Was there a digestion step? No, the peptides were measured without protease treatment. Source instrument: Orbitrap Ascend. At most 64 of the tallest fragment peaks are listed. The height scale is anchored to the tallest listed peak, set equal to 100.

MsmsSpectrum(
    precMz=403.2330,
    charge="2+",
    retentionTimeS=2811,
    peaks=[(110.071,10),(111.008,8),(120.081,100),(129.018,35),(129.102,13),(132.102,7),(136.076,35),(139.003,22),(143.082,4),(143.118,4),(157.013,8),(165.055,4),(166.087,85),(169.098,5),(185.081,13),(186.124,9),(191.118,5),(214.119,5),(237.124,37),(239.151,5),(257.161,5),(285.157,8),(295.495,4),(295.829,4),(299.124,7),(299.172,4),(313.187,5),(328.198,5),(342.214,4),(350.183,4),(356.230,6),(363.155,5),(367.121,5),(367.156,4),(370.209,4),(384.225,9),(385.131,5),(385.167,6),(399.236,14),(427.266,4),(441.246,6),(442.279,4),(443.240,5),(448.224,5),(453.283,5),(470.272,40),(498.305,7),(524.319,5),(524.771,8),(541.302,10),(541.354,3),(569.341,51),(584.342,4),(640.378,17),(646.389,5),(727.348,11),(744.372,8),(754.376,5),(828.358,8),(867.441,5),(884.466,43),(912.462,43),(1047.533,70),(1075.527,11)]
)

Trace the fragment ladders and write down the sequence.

From precursor m/z 403.2330 and charge 2+, the neutral mass comes to 804.451 Da.

b ions in order from the N-terminus, measured from a proton (1.007):
b2 186.124: +185.117 = tentatively G + K, order unknown
b3 257.161: +71.037 = A
b4 328.198: +71.037 = A
b5 399.236: +71.038 = A
b6 470.272: +71.036 = A
b7 569.341: +99.069 = V
b8 640.378: +71.037 = A
The gap from the last b ion to the whole peptide (MH+, less water) is 147.07, which corresponds to F

Result: [185.117 Da]AAAAVAF, incomplete where a mass is shown.

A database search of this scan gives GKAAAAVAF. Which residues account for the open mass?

185.117: GK, 185.116 by calculation
Total: 804.449 Da calculated, 804.451 Da from the precursor.

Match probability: 0.99
Interpreted peaks: 120.081 = imm(F) | 166.087 = y1 | 569.341 = b7 | 470.272 = b6 | 237.124 = y2 | 640.378 = b8 | 399.236 = b5 | 186.124 = b2 | 285.157 = AAAA internal | 214.119 = AAA internal | 328.198 = b4 | 257.161 = b3 | 169.098 = b2-NH3 | 191.118 = b5-H2O^2 | 313.187 = AAAV internal | 239.151 = b3-H2O | 342.214 = KAAA internal | 442.279 = a6 | 143.082 = AA internal